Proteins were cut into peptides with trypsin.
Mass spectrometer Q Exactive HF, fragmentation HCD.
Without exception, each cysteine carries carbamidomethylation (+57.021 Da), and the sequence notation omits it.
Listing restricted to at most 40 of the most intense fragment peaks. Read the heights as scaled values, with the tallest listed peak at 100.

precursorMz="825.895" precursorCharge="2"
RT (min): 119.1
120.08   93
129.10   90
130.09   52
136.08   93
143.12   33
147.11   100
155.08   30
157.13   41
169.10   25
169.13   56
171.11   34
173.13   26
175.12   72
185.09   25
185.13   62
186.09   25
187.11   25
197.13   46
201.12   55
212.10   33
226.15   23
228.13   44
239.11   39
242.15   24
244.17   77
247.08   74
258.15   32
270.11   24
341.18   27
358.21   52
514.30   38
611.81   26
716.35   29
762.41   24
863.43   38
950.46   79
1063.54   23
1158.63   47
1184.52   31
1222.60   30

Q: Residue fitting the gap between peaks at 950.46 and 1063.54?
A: Measured gap 113.08 versus residue mass 113.08: a match to leucine or isoleucine (L/I).

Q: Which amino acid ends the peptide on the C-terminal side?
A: K = lysine.

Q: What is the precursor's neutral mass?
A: 1649.775 Da. Working: subtract the proton mass 1.00728 from the m/z, then multiply by 2.

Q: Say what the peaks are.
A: y1 = 147.11 | y2 = 244.17 | y3 = 358.21 | y5 = 514.30 | y7 = 716.35 | y8 = 863.43 | y9 = 950.46 | y10 = 1063.54 | b2 = 247.08 | y1-H2O = 129.10 | y1-NH3 = 130.09 | y2-H2O = 226.15 | y3-NH3 = 341.18 | imm F = 120.08

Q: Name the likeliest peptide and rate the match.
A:
#1 MDLNNLSFSDGVNPK	0.99

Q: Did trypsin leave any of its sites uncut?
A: Count: 0.